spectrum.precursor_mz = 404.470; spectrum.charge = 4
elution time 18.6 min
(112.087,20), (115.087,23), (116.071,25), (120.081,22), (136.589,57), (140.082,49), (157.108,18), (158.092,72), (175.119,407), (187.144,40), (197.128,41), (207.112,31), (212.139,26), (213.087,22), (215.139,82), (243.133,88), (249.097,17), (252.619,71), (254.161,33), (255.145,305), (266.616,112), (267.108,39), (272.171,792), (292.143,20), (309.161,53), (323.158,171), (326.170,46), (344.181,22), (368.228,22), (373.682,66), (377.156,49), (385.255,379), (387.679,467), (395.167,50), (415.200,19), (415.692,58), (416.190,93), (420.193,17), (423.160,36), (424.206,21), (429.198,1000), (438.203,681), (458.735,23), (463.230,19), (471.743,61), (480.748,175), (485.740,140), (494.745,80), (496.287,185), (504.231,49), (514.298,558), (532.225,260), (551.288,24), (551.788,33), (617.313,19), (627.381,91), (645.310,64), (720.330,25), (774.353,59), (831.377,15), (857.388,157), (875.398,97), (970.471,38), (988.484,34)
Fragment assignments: 175.119 -> y1, 272.171 -> y2, 136.589 -> y2^2+, 385.255 -> y3, 514.298 -> y4, 627.381 -> y5, 267.108 -> b2, 395.167 -> b3, 532.225 -> b4, 266.616 -> b4^2+, 645.310 -> b5, 323.158 -> b5^2+, 774.353 -> b6, 387.679 -> b6^2+, 875.398 -> b7, 438.203 -> b7^2+, 988.484 -> b8, 494.745 -> b8^2+, 551.288 -> b9^2+, 157.108 -> y1-H2O, 158.092 -> y1-NH3, 254.161 -> y2-H2O, 255.145 -> y2-NH3, 368.228 -> y3-NH3, 496.287 -> y4-H2O, 249.097 -> b2-H2O, 377.156 -> b3-H2O, 857.388 -> b7-H2O, 429.198 -> b7-H2O^2+, 970.471 -> b8-H2O, 485.740 -> b8-H2O^2+, 504.231 -> a4, 617.313 -> a5, 187.144 -> int(TI-CO), 197.128 -> int(TI-H2O), 215.139 -> int(TI), 243.133 -> int(LE), 326.170 -> int(LET-H2O), 344.181 -> int(LET), 112.087 -> imm. R-NH3
Rank 1: HEQHLETILELPR
Match probability: 99%
PTMs: none | Chemical formula: C71H115N21O22 | Calculated monoisotopic mass: 1613.8526 Da | Matched intensity: 87% | Measured neutral mass: 1613.851 Da

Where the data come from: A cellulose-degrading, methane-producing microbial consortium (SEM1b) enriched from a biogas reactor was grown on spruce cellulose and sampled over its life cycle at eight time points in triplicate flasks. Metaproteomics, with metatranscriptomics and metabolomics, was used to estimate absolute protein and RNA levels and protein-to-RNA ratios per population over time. Experimental condition: organism: SEM1b microbial consortium (Ruminiclostridium thermocellum, Coprothermobacter proteolyticus, Methanothermobacter thermautotrophicus and others); material: cells from culture; medium: spruce cellulose medium; time: 18 h. The proteins underwent trypsin digestion. How were the spectra acquired? On Q Exactive, using HCD.